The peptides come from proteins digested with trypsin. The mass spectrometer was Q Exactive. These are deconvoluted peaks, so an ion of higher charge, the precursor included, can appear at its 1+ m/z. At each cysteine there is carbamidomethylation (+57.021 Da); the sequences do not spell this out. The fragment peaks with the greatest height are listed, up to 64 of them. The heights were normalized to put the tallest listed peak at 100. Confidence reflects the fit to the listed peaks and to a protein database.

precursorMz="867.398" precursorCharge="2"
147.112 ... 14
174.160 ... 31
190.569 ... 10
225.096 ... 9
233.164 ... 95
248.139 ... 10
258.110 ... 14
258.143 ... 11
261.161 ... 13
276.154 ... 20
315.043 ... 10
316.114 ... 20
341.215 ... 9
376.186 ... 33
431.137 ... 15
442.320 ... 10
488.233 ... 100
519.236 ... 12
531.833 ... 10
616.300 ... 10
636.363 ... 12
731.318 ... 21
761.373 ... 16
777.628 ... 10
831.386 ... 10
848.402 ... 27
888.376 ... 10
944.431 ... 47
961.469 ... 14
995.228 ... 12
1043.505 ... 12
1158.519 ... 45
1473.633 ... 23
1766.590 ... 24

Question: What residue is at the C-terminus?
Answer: Lysine, symbol K.

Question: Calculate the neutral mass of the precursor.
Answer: 1732.781 Da, where the mass equals 2 times (m/z − 1.00728).

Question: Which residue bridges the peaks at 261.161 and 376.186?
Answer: The match is aspartate (D): gap 115.025, residue mass 115.027.

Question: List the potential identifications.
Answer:
#1 FLDAEDVNVDQPDEK, probability 99%

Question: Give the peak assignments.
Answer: {"147.11": "y1", "233.16": "a2", "258.14": "y2-H2O", "261.16": "b2", "276.15": "y2", "316.11": "internal-DAE", "376.19": "b3", "431.14": "internal-DAED", "488.23": "y4", "616.30": "y5", "731.32": "y6", "944.43": "y8", "1043.51": "y9", "1158.52": "y10", "1473.63": "y13"}